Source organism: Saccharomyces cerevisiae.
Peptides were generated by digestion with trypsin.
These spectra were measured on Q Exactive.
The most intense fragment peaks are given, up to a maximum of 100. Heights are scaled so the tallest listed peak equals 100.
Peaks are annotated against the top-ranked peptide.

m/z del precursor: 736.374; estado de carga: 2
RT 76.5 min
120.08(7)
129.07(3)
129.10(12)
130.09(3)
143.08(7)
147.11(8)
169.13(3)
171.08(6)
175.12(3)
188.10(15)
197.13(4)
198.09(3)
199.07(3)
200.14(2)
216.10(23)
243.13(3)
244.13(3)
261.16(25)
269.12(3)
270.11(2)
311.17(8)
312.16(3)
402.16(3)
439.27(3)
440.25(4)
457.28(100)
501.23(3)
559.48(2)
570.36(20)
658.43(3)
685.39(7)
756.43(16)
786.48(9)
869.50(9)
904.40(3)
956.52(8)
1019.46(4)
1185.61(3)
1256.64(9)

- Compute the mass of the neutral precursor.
  It is 1470.733 Da, since (m/z − 1.00728) × 2 gives that value.

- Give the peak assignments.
  457.28 [y4] | 261.16 [y2] | 216.10 [b2] | 570.36 [y5] | 756.43 [y7] | 188.10 [a2] | 129.10 [y1-H2O] | 1256.64 [y12] | 869.50 [y8] | 147.11 [y1] | 311.17 [int(PVN)] | 685.39 [y6] | 197.13 [int(PV)] | 440.25 [y4-NH3] | 1185.61 [y11] | 169.13 [int(PV-CO)] | 269.12 [b3-H2O] | 402.16 [b4] | 198.09 [b2-H2O] | 130.09 [y1-NH3] | 439.27 [y4-H2O] | 199.07 [b2-NH3] | 244.13 [y2-NH3] | 270.11 [b3-NH3]

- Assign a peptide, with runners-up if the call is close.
  NTADNSLADIPVNK
Posterior probability: 0.99

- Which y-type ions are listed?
  y1, y2, y4, y5, y6, y7, y8, y11 and y12.

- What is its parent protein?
  Serine/threonine-protein kinase KIN4 (KIN4, Q01919), residues 516 to 529.

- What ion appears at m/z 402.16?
  The identity of the m/z 402.16 peak is b4: the first 4 residues (NTAD), charge 1+.

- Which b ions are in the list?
  b2 and b4.